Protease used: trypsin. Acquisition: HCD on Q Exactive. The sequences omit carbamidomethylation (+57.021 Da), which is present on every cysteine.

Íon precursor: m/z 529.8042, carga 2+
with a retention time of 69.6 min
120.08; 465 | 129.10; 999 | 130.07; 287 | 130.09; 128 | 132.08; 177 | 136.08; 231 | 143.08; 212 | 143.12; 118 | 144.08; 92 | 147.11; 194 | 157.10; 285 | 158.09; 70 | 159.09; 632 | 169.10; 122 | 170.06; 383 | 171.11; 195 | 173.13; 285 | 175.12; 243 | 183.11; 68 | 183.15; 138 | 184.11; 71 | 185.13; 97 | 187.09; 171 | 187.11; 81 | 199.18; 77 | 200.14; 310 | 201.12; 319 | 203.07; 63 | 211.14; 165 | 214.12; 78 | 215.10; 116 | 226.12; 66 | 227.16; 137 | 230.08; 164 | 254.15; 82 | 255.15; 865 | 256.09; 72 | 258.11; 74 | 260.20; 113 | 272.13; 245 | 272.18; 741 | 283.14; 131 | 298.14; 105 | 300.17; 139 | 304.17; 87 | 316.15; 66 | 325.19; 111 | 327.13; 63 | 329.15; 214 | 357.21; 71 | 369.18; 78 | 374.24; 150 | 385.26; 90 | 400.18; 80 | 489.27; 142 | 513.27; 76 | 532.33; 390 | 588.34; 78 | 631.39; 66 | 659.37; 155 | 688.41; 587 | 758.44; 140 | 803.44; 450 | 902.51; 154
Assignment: GVVDGVFLPR (prob. 99%)
Modified residues: none | Molecular formula: C49H79N13O13 | Cleavages seen: 7 of 9 | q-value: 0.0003
Annotated peaks: 129.10 (a2) | 255.15 (y2-NH3) | 688.41 (y6) | 120.08 (imm F) | 803.44 (y7) | 532.33 (y4) | 157.10 (b2) | 175.12 (y1) | 211.14 (int LP) | 902.51 (y8) | 183.15 (int LP-CO) | 215.10 (int VD) | 385.26 (y3) | 304.17 (int GVF) | 187.11 (int VD-CO) | 158.09 (y1-NH3) | 631.39 (y5)